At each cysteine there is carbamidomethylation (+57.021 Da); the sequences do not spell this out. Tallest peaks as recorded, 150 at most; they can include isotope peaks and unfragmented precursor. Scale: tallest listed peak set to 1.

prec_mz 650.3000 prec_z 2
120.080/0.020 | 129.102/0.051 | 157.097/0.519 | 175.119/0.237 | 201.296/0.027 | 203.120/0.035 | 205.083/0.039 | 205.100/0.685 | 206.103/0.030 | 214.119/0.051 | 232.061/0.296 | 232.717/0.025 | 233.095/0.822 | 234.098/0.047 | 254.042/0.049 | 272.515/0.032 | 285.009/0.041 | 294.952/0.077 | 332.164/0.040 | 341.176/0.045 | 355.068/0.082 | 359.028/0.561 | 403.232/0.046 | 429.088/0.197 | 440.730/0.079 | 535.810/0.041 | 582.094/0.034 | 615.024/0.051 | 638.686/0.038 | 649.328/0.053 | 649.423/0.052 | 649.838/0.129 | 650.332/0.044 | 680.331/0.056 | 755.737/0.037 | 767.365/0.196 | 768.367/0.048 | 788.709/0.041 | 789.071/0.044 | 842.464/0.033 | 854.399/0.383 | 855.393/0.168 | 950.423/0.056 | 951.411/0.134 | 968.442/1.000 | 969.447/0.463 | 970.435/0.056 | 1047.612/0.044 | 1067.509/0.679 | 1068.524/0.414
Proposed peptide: TMVNSSNYLDR
Probability: 0.99
Next best: none found
Modified residues: none
Formula: C53H86N16O20S
Explained intensity: 59%
Source protein: DEP domain-containing protein 7 (DEPDC7, Q96QD5)
Species: Homo sapiens
Precursor neutral mass: 1298.585 Da
Order taken from the database: T1-M2, N7-Y8, L9-D10
Peak assignments: 175.119 y1, 205.100 a2, 206.103 a2+i, 214.119 VN internal, 233.095 b2, 234.098 b2+i, 332.164 b3, 403.232 y3, 680.331 y5, 767.365 y6, 768.367 y6+i, 854.399 y7, 950.423 y8-H2O, 951.411 y8-NH3, 968.442 y8, 969.447 y8+i, 1067.509 y9

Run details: The sample originates from Homo sapiens. The fragments were produced by HCD.